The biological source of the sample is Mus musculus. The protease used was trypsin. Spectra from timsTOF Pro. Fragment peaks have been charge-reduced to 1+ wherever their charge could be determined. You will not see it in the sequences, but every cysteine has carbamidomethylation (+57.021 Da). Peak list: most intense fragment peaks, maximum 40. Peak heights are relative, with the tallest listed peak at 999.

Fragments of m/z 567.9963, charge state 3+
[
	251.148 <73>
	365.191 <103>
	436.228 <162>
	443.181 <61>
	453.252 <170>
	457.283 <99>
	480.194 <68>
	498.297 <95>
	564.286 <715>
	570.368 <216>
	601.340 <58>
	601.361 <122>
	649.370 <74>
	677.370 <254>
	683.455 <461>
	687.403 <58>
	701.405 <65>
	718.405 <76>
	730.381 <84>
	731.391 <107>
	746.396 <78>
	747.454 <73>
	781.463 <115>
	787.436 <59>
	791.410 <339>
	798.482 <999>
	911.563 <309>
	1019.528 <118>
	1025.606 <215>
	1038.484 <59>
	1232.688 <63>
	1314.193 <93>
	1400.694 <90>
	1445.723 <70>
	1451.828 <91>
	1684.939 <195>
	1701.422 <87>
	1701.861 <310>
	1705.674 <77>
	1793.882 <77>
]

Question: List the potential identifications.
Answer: HINAQLNLDLLRPGK
Reliability: secure, 99%
Close rivals: -

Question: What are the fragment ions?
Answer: 251.148: b2, 365.191: b3, 436.228: b4, 457.283: y4, 498.297: internal DLLR, 564.286: b5, 570.368: y5, 649.370: a6, 677.370: b6, 683.455: y6, 701.405: b12(2+), 791.410: b7, 798.482: y7, 911.563: y8, 1019.528: b9, 1025.606: y9, 1451.828: y13

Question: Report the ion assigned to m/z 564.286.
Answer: Ion: b5. m/z: 564.286. Corresponds to the first 5 residues (HINAQ), charge 1+.